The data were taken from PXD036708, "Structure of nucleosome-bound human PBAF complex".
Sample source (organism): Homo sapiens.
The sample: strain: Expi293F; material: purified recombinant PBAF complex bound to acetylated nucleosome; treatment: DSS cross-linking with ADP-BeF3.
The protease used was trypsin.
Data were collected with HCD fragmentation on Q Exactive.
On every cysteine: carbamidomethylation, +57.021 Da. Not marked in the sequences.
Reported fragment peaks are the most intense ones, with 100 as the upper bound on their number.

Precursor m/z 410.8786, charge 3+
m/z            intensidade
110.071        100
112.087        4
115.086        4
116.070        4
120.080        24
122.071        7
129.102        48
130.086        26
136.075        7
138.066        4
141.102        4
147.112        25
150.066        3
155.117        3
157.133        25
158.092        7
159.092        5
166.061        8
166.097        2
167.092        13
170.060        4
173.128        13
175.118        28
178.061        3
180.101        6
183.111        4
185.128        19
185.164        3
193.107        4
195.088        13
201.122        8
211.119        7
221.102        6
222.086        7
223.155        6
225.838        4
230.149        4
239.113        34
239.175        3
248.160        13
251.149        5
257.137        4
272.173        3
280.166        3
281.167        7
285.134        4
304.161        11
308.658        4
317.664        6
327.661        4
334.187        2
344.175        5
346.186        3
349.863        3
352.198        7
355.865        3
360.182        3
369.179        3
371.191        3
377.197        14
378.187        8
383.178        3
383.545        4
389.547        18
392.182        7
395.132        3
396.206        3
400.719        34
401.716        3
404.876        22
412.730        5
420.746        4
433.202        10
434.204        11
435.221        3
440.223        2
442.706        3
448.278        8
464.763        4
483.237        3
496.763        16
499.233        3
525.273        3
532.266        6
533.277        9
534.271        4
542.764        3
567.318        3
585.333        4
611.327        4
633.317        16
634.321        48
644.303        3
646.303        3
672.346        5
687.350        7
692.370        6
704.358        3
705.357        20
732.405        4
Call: THLM[Oxidation]FHTVTK
Confidence: 0.99
Competing matches: nothing close
Bond coverage: 9 of 9; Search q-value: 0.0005; Taxon: Homo sapiens; Neutral mass: 1229.614 Da; Specificity: one end was not made by the enzyme; Order taken from the database: none
Interpreted peaks: 110.071: H immonium | 129.102: y1-H2O | 239.113: b2 | 130.086: y1-NH3 | 147.112: y1 | 120.080: F immonium | 404.876: prec-H2O+++ | 389.547: prec-CH4SO+++ | 496.763: y8++ | 377.197: y9+++ | 248.160: y2 | 448.278: y4 | 392.182: b6++ | 352.198: b3 | 211.119: a2 | 221.102: b2-H2O | 230.149: y2-H2O | 116.070: y2-NH3++ | 464.763: y8-CH4SO++ | 585.333: y5 | 732.405: y6 | 646.303: b5 | 442.706: b7++ | 542.764: b9++ | 483.237: b8-H2O++ | 383.178: b6-H2O++ | 499.233: b4 | 567.318: y5-H2O | 334.187: b3-H2O | 440.223: y7++